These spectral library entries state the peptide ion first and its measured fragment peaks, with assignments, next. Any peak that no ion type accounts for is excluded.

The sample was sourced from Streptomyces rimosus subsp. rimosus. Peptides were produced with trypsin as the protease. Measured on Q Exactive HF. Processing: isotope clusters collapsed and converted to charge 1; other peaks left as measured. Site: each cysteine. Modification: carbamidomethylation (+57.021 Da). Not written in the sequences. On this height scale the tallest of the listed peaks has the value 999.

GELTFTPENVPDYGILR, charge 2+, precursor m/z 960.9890
175.119	66	y1
187.072	64	b2
197.129	39	VP internal
215.139	40	LT internal
221.129	28	TF-CO internal
249.124	55	TF internal
300.156	55	b3
341.148	29	PEN internal
383.193	70	b4-H2O
401.204	78	b4
440.213	44	PENV internal
530.264	28	b5-H2O
621.375	202	y5
631.310	60	b6-H2O
649.322	29	b6
833.454	346	y7
932.525	40	y8
1046.567	97	y9
1175.614	38	y10
1272.661	999	y11
1355.697	25	y12-H2O
1373.708	234	y12
1520.776	133	y13
1621.829	39	y14
Confidence: 0.99

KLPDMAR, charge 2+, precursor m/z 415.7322
70.066	999	P immonium
84.082	386	K-NH3 immonium
86.097	567	L/I immonium
101.108	45	a1
112.087	43	R-NH3 immonium
158.093	97	y1-NH3
175.119	373	y1
295.143	56	y5^2
377.198	117	y3
589.278	372	y5
702.365	51	y6
Confidence: 0.98